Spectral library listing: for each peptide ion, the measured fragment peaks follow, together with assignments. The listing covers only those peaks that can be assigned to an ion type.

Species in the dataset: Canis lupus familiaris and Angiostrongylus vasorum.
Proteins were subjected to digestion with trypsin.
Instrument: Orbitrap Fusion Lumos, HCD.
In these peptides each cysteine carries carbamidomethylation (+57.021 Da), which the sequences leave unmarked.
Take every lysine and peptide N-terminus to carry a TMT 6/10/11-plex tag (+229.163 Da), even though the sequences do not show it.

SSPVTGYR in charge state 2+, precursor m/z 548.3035
136.075  54% [immonium Y]
158.092  31% [y1-17]
175.118  100% [y1]
193.096  22% [GY-28 internal]
221.091  10% [GY internal]
230.169  83% [whole tag]
289.206  19% [a1]
317.201  45% [b1]
321.155  25% [y2-17]
322.140  8% [TGY internal]
376.238  30% [a2]
378.176  30% [y3-17]
386.222  16% [b2-18]
404.233  91% [b2]
479.224  33% [y4-17]
483.275  10% [b3-18]
496.249  9% [y4]
539.297  37% [prec-18(2+)]
572.359  52% [a4]
600.354  66% [b4]
673.406  16% [a5]
675.345  14% [y6-17]
683.391  14% [b5-18]
692.371  66% [y6]
701.402  56% [b5]
740.411  14% [b6-18]
758.422  94% [b6]
779.403  59% [y7]
893.491  27% [a7]
921.484  23% [b7]
P(correct): 0.99

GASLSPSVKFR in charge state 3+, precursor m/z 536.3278
158.092  12% [y1-17]
175.118  54% [y1]
230.169  68% [whole tag]
287.191  23% [b1]
305.160  12% [y2-17]
358.227  19% [b2]
445.259  77% [b3]
473.288  19% [y6-17(2+)]
481.802  47% [y6(2+)]
525.317  15% [y7(2+)]
530.322  39% [prec-18(3+)]
530.348  19% [a4]
544.363  12% [SVK internal]
558.343  90% [b4]
617.380  14% [a5]
625.375  24% [y9(2+)]
627.366  30% [b5-18]
641.417  14% [PSVK internal]
643.396  63% [b9(2+)]
645.375  94% [b5]
660.894  25% [y10(2+)]
662.417  25% [y3-17]
761.484  13% [y4-17]
829.458  20% [b7]
848.518  29% [y5-17]
865.541  20% [y5]
945.565  54% [y6-17]
962.596  100% [y6]
1032.607  14% [y7-17]
1049.626  42% [y7]
1162.710  14% [y8]
P(correct): 0.99

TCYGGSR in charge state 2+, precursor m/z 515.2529
112.087  17% [immonium R-17]
136.075  31% [immonium Y]
158.092  44% [y1-17]
175.118  77% [y1]
230.170  69% [whole tag]
245.124  30% [y2-17]
262.150  6% [y2]
296.106  15% [CY-28 internal]
302.145  19% [y3-17]
303.222  17% [a1]
324.101  11% [CY internal]
331.217  32% [b1]
359.167  21% [y4-17]
376.193  21% [y4]
381.122  9% [CYG internal]
463.253  14% [a2]
491.247  100% [b2]
506.247  61% [prec-18(2+)]
522.230  13% [y5-17]
539.256  33% [y5]
626.316  39% [a3]
654.311  39% [b3]
682.260  13% [y6-17]
683.336  8% [a4]
699.287  58% [y6]
711.332  73% [b4]
740.358  26% [a5]
768.353  100% [b5]
827.391  42% [a6]
837.376  7% [b6-18]
855.385  29% [b6]
P(correct): 0.99

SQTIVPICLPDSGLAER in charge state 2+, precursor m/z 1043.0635
175.118  29% [y1]
183.149  8% [PI-28 internal]
211.143  7% [PI internal]
230.169  54% [whole tag]
289.206  11% [a1]
300.118  5% [PDS internal]
317.201  25% [b1]
358.171  7% [y3-17]
371.174  19% [PIC internal]
417.265  11% [a2]
445.259  24% [b2]
484.258  9% [PICL internal]
518.313  25% [a3]
528.296  8% [b3-18]
545.303  4% [y5]
546.307  72% [b3]
631.396  28% [a4]
632.335  93% [y6]
641.381  20% [b4-18]
659.391  78% [b4]
730.464  15% [a5]
758.459  67% [b5]
827.387  5% [y8-17]
844.413  19% [y8]
1128.626  5% [b8]
1327.664  77% [y12]
1328.668  100% [y12 isotope]
1426.731  16% [y13]
1539.809  5% [y14]
1540.818  18% [b12]
1640.865  5% [y15]
P(correct): 0.99

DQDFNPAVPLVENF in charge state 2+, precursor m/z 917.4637
120.081  8% [immonium F]
230.170  39% [whole tag]
262.118  6% [y2-18]
280.129  10% [y2]
310.212  22% [VPL internal]
345.197  27% [b1]
439.256  9% [PLVE internal]
588.282  40% [b3]
735.351  23% [b4]
821.398  11% [a5]
849.394  100% [b5]
946.447  24% [b6]
989.489  20% [a7]
1017.484  43% [b7]
1088.557  21% [a8]
1116.552  30% [b8]
P(correct): 0.99

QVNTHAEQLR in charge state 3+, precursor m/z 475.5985
110.071  43% [immonium H]
158.092  12% [y1-17]
175.118  22% [y1]
201.086  3% [AE internal]
209.103  5% [HA internal]
230.170  10% [whole tag]
258.107  4% [EQ internal]
271.176  5% [y2-17]
329.145  10% [AEQ internal]
330.233  11% [a1]
358.228  39% [b1]
377.203  17% [y6(2+)]
405.226  12% [b5(2+)]
416.261  11% [y3]
429.302  8% [a2]
440.744  10% [b6(2+)]
457.297  37% [b2]
505.267  6% [b7(2+)]
527.291  8% [y4-18]
543.345  4% [a3]
545.303  24% [y4]
571.339  51% [b3]
616.340  100% [y5]
644.392  21% [a4]
654.376  12% [b4-18]
672.387  33% [b4]
736.375  5% [y6-17]
753.399  26% [y6]
968.489  6% [y8]
1067.557  7% [y9]
P(correct): 0.99